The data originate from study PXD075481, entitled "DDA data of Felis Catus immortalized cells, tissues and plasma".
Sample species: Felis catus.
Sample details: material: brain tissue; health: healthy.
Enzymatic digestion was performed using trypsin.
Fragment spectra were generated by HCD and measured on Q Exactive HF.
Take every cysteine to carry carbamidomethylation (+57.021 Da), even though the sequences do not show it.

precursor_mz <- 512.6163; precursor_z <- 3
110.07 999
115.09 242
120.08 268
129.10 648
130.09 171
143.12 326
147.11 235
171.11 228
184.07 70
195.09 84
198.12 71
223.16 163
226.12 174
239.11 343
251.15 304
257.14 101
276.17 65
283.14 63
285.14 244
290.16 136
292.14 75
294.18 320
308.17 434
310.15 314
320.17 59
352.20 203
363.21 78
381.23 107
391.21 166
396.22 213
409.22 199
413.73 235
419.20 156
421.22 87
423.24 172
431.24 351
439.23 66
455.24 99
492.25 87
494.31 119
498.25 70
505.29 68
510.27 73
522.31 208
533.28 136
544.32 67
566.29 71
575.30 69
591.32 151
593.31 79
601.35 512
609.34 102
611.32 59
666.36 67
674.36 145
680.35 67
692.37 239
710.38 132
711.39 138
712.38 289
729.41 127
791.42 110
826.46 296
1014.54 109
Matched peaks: y1+ +K = 147.11 | y2+ +F = 294.18 | y3+ +H = 431.24 | y4+ +L = 544.32 | y5+ +G = 601.35 | y6+ +Q = 729.41 | y7+ +P = 826.46 | y7++ = 413.73 | y9+ +ST = 1014.54 | b2+ +VA = 171.11 | b4+ +TH = 409.22 | b5+ +L = 522.31 | b6+ +S = 609.34 | b7+ +T = 710.38 | y1-H2O+ = 129.10 | y1-NH3+ = 130.09 | y2-H2O+ = 276.17 | y6-NH3+ = 712.38 | y12-H2O++ = 674.36 | b4-H2O+ = 391.21 | b6-H2O+ = 591.32 | b7-H2O+ = 692.37 | a2+ = 143.12 | a4+ = 381.23 | a5+ = 494.31 | int(PQ-CO) = 198.12 | int(HL-CO) = 223.16 | int(PQ) = 226.12 | int(TH) = 239.11 | int(HL) = 251.15 | int(PQG) = 283.14 | int(HF) = 285.14 | int(ATH-H2O) = 292.14 | int(GLH) = 308.17 | int(ATH) = 310.15 | int(THL) = 352.20 | int(ATHL) = 423.24 | int(THLS) = 439.23 | int(GLHF) = 455.24 | int(PQGLH) = 533.28 | int(PQGLHF) = 680.35 | imm(H) = 110.07 | imm(F) = 120.08
Suggested sequence: VATHLSTPQGLHFK [0.98]
PTMs: none; Elemental formula: C70H110N20O19; Matched intensity: 82%; Source protein: Tenascin R (TNR, A0ABI7WG18); Residues: 411-424; Precursor neutral mass: 1534.827 Da; Order not fixed by the main ion series: V1-A2, T3-H4